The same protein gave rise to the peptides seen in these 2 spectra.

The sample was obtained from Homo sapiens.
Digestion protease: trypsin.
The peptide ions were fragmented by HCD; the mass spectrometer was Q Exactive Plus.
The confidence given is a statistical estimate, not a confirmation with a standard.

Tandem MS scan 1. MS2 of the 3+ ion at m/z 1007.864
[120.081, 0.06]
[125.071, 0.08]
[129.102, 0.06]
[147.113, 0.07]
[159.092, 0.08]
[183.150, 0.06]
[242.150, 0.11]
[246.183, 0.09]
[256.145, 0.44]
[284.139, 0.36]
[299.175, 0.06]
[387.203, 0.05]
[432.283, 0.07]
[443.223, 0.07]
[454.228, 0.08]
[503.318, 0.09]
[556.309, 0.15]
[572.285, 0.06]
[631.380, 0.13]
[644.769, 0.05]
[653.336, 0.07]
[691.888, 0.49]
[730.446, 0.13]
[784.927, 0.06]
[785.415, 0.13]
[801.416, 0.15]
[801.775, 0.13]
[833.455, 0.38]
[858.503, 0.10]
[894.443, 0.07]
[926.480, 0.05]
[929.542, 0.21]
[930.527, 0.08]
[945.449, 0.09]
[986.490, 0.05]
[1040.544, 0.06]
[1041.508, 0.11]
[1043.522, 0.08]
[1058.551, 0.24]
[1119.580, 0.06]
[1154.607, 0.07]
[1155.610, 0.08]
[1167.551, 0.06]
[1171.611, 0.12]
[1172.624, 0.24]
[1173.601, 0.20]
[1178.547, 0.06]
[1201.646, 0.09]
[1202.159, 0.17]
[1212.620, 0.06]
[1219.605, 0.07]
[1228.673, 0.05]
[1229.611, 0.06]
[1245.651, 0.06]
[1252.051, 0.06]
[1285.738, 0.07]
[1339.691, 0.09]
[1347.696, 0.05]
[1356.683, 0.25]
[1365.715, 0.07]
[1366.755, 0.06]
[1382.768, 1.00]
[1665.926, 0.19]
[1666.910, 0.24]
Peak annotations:
- 147.11: y1
- 246.18: y2
- 432.28: y4
- 503.32: y5
- 631.38: y6
- 730.45: y7
- 858.50: y8
- 929.54: y9
- 1172.62: y11
- 1382.77: y13
- 691.89: y13²⁺
- 784.93: y14²⁺
- 833.46: y15²⁺
- 242.15: b2
- 443.22: b4
- 556.31: b5
- 785.42: b7
- 945.45: b8
- 1171.61: b10
- 1356.68: b12
- 129.10: y1-H2O
- 1155.61: y11-NH3
- 1041.51: b9-NH3
- 1154.61: b10-NH3
- 256.15: internal-PW-CO
- 284.14: internal-PW
- 454.23: internal-PLNE
- 159.09: imm(W)
Peptide call: LQSNITQC(cam)LLGQPWPLNEAQVQASVVK
How sure: 0.99

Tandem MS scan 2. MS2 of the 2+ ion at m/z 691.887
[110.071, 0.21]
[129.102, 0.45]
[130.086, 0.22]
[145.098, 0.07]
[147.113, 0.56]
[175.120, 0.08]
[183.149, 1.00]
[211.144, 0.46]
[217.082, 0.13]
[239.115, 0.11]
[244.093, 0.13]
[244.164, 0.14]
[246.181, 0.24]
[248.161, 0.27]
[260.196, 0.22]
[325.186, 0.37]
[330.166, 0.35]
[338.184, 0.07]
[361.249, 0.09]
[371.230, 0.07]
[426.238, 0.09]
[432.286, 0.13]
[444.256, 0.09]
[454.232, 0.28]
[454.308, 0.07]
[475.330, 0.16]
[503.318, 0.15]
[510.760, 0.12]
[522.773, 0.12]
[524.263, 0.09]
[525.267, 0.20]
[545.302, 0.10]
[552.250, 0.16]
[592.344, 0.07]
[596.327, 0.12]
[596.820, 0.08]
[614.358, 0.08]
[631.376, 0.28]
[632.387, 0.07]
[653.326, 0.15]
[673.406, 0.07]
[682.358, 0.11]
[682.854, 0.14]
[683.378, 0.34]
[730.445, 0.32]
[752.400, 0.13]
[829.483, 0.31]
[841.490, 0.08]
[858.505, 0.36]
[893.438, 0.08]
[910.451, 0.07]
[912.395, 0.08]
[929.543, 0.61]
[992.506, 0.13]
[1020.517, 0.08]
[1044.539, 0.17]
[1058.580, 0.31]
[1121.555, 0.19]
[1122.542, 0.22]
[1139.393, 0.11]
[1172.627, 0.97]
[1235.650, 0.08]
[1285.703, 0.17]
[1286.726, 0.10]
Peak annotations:
- 147.11: y1
- 246.18: y2
- 432.29: y4
- 503.32: y5
- 631.38: y6
- 730.45: y7
- 858.51: y8
- 929.54: y9
- 1058.58: y10
- 1172.63: y11
- 1285.70: y12
- 211.14: b2
- 325.19: b3
- 454.23: b4
- 525.27: b5
- 653.33: b6
- 752.40: b7
- 129.10: y1-H2O
- 130.09: y1-NH3
- 1020.52: b10-H2O
- 183.15: a2
- 683.38: precursor-NH3²⁺
- 244.09: internal-NE
Peptide call: PLNEAQVQASVVK
How sure: 0.99

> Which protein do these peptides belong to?
Treacle protein (TCOF1, Q13428).

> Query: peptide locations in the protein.
LQSNITQCLLGQPWPLNEAQVQASVVK (1291-1317), PLNEAQVQASVVK (1305-1317).

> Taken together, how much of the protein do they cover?
27 of 1488 residues, which is 2%.